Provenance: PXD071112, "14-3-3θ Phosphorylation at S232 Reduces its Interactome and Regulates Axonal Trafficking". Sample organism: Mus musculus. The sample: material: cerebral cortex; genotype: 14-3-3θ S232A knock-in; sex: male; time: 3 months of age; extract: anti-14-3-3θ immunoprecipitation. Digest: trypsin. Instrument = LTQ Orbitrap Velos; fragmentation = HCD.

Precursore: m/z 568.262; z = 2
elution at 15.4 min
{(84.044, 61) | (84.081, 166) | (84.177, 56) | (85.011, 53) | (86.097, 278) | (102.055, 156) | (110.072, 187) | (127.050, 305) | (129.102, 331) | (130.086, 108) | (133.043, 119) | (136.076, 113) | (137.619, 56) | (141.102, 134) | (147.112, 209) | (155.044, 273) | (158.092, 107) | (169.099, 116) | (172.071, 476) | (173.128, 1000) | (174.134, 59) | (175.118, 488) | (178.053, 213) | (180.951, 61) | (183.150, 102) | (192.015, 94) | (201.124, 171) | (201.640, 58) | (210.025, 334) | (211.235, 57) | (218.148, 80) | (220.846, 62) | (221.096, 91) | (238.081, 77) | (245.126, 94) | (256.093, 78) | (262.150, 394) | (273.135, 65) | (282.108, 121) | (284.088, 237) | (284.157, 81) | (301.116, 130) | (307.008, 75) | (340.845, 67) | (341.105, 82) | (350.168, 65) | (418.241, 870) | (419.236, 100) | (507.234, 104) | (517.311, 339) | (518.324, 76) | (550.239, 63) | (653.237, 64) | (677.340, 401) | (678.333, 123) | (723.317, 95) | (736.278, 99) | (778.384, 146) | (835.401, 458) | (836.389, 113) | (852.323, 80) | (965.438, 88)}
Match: GNEGTC(cam)VGVSR
Match confidence: high, 99%
Modifications: carbamidomethylation on C6 | Molecular formula: C43H74N16O18S | Matched intensity: 44% | Species: Mus musculus | Observed mass: 1134.509 Da | Order taken from the database: G1-N2, G8-V9
Annotated peaks: 175.118 = y(1), 262.150 = y(2), 418.241 = y(4), 517.311 = y(5), 677.340 = y(6), 778.384 = y(7), 835.401 = y(8), 172.071 = b(2), 301.116 = b(3), 158.092 = y(1)-NH3, 245.126 = y(2)-NH3, 155.044 = b(2)-NH3, 284.088 = b(3)-NH3, 341.105 = b(4)-NH3, 84.044 = E-H2O immonium, 102.055 = E immonium, 133.043 = C(cam) immonium